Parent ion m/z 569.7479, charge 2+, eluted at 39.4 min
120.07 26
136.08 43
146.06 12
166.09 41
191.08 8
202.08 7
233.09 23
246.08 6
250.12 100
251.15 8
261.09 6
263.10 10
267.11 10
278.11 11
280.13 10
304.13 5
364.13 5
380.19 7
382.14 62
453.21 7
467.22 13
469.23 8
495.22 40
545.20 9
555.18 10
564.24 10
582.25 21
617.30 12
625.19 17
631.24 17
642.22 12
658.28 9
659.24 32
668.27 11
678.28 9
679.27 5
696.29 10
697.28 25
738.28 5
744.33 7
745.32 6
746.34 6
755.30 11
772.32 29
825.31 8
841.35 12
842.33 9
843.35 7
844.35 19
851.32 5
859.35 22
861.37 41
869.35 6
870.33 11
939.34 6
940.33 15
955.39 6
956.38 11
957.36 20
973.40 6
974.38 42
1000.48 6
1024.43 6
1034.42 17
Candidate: NYDEHISNF 99%
PTMs: none; Monoisotopic mass: 1137.4727 Da; Error: +7.5 ppm; Cleavages seen: 8 of 8; Organism: Homo sapiens; Neutral mass: 1137.481 Da
Peak labels: [(136.08, "immonium Y"), (166.09, "y1"), (202.08, "internal SN"), (250.12, "a2"), (251.15, "internal HI"), (261.09, "b2-NH3"), (263.10, "y2-NH3"), (267.11, "internal EH"), (278.11, "b2"), (280.13, "y2"), (364.13, "internal DEH-H2O"), (380.19, "internal EHI"), (382.14, "internal DEH"), (467.22, "internal EHIS"), (495.22, "internal DEHI"), (545.20, "internal YDEH"), (617.30, "y5"), (631.24, "a5"), (642.22, "b5-NH3"), (659.24, "b5"), (744.33, "a6"), (746.34, "y6"), (755.30, "b6-NH3"), (772.32, "b6"), (841.35, "b7-H2O"), (842.33, "b7-NH3"), (844.35, "y7-NH3"), (859.35, "b7"), (861.37, "y7"), (955.39, "b8-H2O"), (956.38, "b8-NH3"), (973.40, "b8"), (1024.43, "y8")]

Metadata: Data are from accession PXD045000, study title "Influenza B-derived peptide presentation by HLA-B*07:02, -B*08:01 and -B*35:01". This one is from Homo sapiens. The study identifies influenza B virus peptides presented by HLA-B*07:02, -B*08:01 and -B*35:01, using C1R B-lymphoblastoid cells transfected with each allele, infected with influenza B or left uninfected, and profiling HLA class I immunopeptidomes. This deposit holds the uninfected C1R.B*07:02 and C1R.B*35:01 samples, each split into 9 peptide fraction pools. The sample: strain: C1R.B*35:01; material: B-lymphoblastoid cells; genotype: transfected with HLA-B*35:01; treatment: uninfected; extract: HLA class I peptides immunopurified with W6/32 antibody; fraction: pool 5. No digest: the peptides were measured without adding a protease. Acquired on Q Exactive.